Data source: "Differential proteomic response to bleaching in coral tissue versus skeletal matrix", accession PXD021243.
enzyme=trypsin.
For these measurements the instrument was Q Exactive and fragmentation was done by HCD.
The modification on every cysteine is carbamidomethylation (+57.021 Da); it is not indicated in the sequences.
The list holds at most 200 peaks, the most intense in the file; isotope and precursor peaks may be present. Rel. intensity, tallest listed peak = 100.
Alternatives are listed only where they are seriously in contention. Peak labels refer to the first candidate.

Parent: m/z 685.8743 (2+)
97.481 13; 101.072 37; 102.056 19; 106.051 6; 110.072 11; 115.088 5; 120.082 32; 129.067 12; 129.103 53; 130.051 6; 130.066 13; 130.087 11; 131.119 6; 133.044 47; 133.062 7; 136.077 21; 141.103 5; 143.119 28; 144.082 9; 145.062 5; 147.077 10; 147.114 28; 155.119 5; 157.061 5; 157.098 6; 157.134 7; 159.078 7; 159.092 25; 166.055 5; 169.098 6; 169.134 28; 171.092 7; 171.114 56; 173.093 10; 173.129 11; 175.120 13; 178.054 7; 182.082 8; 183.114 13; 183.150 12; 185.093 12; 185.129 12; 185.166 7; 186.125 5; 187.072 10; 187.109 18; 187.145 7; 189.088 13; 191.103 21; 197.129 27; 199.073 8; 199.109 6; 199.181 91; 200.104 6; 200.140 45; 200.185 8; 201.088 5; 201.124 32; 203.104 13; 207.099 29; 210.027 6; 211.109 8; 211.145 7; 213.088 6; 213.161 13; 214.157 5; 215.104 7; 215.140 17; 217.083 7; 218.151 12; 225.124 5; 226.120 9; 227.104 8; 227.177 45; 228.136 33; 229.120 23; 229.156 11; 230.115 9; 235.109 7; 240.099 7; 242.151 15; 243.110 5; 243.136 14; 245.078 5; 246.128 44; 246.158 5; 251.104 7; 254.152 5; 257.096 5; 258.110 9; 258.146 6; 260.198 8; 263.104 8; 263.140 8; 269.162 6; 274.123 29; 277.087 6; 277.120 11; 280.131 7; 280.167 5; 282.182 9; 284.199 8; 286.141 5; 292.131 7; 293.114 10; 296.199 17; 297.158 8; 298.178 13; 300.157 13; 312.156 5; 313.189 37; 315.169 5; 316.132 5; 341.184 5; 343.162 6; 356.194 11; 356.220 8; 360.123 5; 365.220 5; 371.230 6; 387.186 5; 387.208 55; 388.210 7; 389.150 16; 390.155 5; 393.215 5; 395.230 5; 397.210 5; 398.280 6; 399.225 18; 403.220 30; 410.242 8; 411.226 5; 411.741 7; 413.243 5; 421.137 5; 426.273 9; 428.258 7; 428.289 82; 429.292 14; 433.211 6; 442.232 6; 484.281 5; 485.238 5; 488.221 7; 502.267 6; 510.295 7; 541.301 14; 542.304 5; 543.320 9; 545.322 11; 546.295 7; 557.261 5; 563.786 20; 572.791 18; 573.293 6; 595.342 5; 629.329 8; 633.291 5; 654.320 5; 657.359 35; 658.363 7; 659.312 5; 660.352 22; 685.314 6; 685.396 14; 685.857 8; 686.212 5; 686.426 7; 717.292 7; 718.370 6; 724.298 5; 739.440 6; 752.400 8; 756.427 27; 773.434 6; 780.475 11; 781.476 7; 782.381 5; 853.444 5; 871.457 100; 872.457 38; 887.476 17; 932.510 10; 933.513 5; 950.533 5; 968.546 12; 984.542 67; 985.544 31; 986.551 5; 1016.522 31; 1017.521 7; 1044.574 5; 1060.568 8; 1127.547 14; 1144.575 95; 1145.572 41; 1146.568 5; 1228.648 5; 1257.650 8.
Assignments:
147.11,y1 +K
218.15,y2 +A
428.29,y4 +PL
543.32,y5 +D
657.36,y6 +N
756.43,y7 +V
871.46,y8 +D
984.54,y9 +I
1144.58,y10 +C
572.79,y10++
1257.65,y11 +L
629.33,y11++
227.18,b2 +IL
387.21,b3 +C
129.10,y1-H2O
130.09,y1-NH3
200.14,y2-H2O
201.12,y2-NH3
853.44,y8-H2O
1127.55,y10-NH3
563.79,y10-H2O++
199.18,a2
282.18,int. PLA
389.15,int. CID
397.21,int. DPLA
442.23,int. IDVN
488.22,int. CIDV
133.04,immonium C(cam)
200.19,a2 iso1
388.21,b3 iso1
390.16,int. CID iso1
429.29,y4 iso1
573.29,y10++ iso1
658.36,y6 iso1
872.46,y8 iso1
985.54,y9 iso1
986.55,y9 iso2
1145.57,y10 iso1
1146.57,y10 iso2
Putative peptide: ILCIDVNDPLAK
Est. probability: 0.99
Calculated monoisotopic mass: 1369.7275 Da | Precursor error: +4.7 ppm | Intensity explained: 40% | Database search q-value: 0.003 | Order not shown by the fragments: P9-L10